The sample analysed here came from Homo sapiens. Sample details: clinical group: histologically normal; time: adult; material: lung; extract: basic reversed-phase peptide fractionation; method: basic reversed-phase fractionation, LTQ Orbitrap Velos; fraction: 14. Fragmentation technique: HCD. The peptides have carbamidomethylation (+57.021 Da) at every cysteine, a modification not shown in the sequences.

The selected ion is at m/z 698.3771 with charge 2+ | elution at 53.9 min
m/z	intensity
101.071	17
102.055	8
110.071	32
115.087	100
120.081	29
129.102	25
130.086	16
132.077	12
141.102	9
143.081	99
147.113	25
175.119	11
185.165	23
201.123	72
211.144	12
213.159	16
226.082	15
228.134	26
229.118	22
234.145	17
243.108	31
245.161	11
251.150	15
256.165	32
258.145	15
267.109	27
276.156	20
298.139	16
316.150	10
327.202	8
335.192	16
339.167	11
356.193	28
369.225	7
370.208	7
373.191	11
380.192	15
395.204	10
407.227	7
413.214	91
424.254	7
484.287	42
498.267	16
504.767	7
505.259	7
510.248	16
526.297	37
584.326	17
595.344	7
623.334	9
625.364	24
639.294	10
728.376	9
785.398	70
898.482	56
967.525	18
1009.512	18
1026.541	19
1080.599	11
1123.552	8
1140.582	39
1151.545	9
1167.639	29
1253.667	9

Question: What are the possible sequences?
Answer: [+43.0058]-VLNQLCVLHEK (99%)

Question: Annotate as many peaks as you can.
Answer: a1 at 115.09, b1 at 143.08, y3 at 413.21, y6 at 785.40, y7 at 898.48, y9 at 1140.58, y4 at 526.30, Imm-H at 110.07, b2 at 256.17, int. NQ at 243.11, int. LNQ at 356.19, int. HE at 267.11, int. LN at 228.13, y1-18 at 129.10, y1 at 147.11, y5 at 625.36, int. VL-28 at 185.17, y2 at 276.16, y8 at 1026.54, y8-17 at 1009.51, Imm-Q at 101.07, int. CVLH at 510.25, b4 at 498.27, y1-17 at 130.09, int. VL at 213.16, y2-18 at 258.15, int. LHE at 380.19, int. LH at 251.15, int. LCV at 373.19, y3-18 at 395.20, y10 at 1253.67, y9-17 at 1123.55, Imm-E at 102.06, y8-18^2+ at 504.77, y8-17^2+ at 505.26, b3 at 370.21

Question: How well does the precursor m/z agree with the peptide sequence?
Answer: Theory gives m/z 698.3743; the error is then +4.0 ppm.

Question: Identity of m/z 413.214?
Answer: m/z 413.214 is y3: the last 3 residues (HEK), charge 1+.